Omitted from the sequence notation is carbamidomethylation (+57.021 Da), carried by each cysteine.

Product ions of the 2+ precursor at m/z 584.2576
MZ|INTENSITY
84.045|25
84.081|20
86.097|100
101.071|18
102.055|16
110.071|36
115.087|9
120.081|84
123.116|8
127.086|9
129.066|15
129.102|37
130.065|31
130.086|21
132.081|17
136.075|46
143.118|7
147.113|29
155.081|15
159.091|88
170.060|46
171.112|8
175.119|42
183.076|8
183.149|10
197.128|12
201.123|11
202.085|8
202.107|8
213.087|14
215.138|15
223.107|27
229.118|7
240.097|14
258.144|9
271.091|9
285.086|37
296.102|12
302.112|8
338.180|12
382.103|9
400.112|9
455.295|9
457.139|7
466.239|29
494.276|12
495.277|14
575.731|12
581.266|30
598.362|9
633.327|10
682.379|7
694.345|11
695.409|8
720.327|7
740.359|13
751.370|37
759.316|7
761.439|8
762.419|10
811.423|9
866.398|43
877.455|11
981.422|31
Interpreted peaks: 175.12 y1, 338.18 y2, 466.24 y3, 581.27 y4, 694.35 y5, 751.37 y6, 866.40 y7, 981.42 y8, 302.11 b2, 84.05 imm Q-NH3, 86.10 imm L/I, 101.07 imm Q, 136.08 imm Y, 159.09 imm W
Proposed peptides:
1. WDDGLDQYR 99%
Formula: C51H70N14O18 | Theoretical neutral mass: 1166.4993 Da | Intensity explained: 40% | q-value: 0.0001 | Observed mass: 1166.501 Da

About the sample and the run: Material from Mus musculus was analysed. Recorded for this sample: strain: C57BL/6; material: jejunum enterocytes. Protease for the digest: trypsin. Fragmentation: HCD.